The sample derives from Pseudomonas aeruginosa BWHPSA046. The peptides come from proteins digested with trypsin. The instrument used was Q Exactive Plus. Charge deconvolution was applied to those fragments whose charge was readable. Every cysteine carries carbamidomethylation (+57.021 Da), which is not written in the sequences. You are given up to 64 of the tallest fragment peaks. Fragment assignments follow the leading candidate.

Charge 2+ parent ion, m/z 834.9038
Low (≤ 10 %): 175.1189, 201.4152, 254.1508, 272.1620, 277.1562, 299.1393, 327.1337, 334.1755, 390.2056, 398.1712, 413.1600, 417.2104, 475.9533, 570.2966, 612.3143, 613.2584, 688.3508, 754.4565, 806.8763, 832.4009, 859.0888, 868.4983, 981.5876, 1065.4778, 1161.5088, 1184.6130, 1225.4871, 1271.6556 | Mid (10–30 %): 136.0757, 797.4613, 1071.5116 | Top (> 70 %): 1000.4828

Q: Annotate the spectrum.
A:
m/z 175.1189: y1+ +R
m/z 832.4009: y7+
m/z 1000.4828: y9+ +PA
m/z 1071.5116: y10+ +A
m/z 1184.6130: y11+ +L
m/z 1271.6556: y12+ +S
m/z 327.1337: b2+ +YY
m/z 398.1712: b3+ +A
m/z 299.1393: a2+
m/z 254.1508: ASL-H2O internal
m/z 272.1620: ASL internal
m/z 136.0757: imm. Y

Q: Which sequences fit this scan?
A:
1. YYASLAPAPGNEYPR (almost certain)

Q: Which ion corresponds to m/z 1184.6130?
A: The ion at m/z 1184.6130 is y11+, corresponding to the last 11 residues (LAPAPGNEYPR), charge 1+.